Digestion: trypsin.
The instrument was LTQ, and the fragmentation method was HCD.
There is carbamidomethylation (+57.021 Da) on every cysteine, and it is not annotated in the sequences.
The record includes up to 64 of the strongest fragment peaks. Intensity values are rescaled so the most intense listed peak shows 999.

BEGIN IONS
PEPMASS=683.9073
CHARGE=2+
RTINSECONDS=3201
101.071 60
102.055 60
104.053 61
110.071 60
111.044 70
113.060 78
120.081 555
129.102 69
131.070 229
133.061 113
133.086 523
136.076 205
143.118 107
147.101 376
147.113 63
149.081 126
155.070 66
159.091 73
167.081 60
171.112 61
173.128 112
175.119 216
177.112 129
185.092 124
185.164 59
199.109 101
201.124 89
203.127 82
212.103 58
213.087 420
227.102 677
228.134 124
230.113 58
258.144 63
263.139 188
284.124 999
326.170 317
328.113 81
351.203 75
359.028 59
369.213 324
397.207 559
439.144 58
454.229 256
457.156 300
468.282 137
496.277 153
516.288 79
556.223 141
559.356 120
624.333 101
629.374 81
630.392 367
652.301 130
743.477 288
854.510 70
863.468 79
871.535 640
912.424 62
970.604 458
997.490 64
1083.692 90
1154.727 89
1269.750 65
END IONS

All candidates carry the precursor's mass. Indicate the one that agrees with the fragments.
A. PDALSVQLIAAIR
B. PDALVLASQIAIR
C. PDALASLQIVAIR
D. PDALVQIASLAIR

(D)
The b and y ion matches total 8 for A, 10 for B, 8 for C and 14 for D.

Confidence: 0.99
Labelled peaks: 101.071 -> immonium Q | 173.128 -> internal SL-CO | 175.119 -> y1 | 185.092 -> a2 | 201.124 -> internal SL | 213.087 -> b2 | 228.134 -> internal VQ | 284.124 -> b3 | 369.213 -> a4 | 397.207 -> b4 | 468.282 -> a5 | 496.277 -> b5 | 559.356 -> y5 | 624.333 -> b6 | 630.392 -> y6 | 743.477 -> y7 | 854.510 -> y8-NH3 | 871.535 -> y8 | 970.604 -> y9 | 1083.692 -> y10 | 1154.727 -> y11 | 1269.750 -> y12